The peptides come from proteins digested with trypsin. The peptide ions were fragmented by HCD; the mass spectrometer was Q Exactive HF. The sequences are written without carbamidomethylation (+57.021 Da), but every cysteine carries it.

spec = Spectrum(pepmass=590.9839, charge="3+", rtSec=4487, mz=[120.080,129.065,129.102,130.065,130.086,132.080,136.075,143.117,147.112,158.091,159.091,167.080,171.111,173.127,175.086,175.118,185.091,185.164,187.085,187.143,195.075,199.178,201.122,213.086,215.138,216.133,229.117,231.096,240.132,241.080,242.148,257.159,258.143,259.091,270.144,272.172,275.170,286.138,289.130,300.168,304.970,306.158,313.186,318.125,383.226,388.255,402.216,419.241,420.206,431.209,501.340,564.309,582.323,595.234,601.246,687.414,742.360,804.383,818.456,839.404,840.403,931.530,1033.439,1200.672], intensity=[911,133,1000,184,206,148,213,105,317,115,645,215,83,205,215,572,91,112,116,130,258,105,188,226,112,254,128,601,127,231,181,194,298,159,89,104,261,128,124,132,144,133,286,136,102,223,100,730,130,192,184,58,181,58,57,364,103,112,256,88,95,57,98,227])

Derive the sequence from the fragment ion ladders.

The precursor has m/z 590.9839 and charge 3+, which gives a neutral mass of 1769.930 Da.

Take water plus a proton (19.018) as the start and read the y series from the C-terminus:
y1 147.112: +128.094 = K
y2 275.170: +128.058 = Q
y3 388.255: +113.085 = L/I
y4 501.340: +113.085 = L/I
y5 687.414: +186.074 = W
y6 818.456: +131.042 = M
y7 931.530: +113.074 = L/I
y ion 1200.672: +269.142 = a gap (residues unknown)
From the final y ion to the full peptide (MH+): 570.27 = a gap (residues unknown)

b series, N-terminal residue first, counted from a proton (1.007):
b2 259.091: +258.084 = maybe E + E
b ion 840.403: +581.312 = a gap (residues unknown)

Given the precursor mass, the b ion at 259.091 and the y ion at 1200.672 break bonds that are 312.18 apart: a gap (residues unknown)

So far the sequence reads [258.084 Da][312.18 Da][269.142 Da]LMWLLQK, with masses in place of the unread parts. Mass does not tell L from I, so L stands for either.

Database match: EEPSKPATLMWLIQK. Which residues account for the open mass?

EE weighs 258.085, for the gap of 258.084.
PSK weighs 312.180, for the gap of 312.18.
PAT weighs 269.138, for the gap of 269.142.
Calculated mass 1769.939 Da; observed 1769.930 Da.

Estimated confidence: very strong, 99%
Identified fragments: 129.102: y1-H2O, 159.091: W immonium, 231.096: a2, 687.414: y5, 147.112: y1, 258.143: y2-NH3, 313.186: internal PSK, 275.170: y2, 818.456: y6, 241.080: b2-H2O, 1200.672: y10, 388.255: y3, 130.086: y1-NH3, 257.159: y2-H2O, 431.209: internal LMW, 501.340: y4, 582.323: internal PSKPAT, 259.091: b2, 286.138: b5^2, 383.226: internal PATL, 840.403: b8, 270.144: internal PAT, 931.530: y7